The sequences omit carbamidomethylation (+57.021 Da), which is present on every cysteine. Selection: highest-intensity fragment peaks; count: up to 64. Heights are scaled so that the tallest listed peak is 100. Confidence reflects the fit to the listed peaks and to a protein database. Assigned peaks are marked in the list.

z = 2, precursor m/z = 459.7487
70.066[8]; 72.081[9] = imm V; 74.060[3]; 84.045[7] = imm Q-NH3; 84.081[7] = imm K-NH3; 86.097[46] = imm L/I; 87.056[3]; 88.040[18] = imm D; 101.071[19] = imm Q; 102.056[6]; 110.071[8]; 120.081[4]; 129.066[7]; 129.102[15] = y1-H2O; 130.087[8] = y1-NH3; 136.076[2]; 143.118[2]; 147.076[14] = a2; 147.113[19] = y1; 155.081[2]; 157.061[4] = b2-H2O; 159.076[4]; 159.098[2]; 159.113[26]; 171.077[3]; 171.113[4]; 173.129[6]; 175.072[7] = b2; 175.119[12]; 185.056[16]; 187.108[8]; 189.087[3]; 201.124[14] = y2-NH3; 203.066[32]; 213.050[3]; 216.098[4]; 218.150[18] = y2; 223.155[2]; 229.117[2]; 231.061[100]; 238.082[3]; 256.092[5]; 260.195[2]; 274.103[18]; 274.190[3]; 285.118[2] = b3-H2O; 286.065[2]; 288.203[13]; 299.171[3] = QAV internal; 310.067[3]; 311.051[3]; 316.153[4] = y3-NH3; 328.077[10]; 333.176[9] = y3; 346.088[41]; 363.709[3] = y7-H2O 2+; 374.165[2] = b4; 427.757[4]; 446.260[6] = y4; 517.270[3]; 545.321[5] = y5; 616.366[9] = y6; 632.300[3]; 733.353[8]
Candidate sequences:
  SSQAVIDAK, 0.99
Calculated monoisotopic mass: 917.4818 Da | Error: +1.1 ppm | Explained intensity: 39% | Backbone bonds with an ion: 7 of 8 | Measured neutral mass: 917.483 Da | Order taken from the database: none

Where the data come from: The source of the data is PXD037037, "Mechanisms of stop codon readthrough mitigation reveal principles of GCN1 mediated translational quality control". Organisms in this study: Caenorhabditis elegans and Homo sapiens. The proteins underwent trypsin digestion. Fragment spectra were generated by HCD and measured on Q Exactive HF.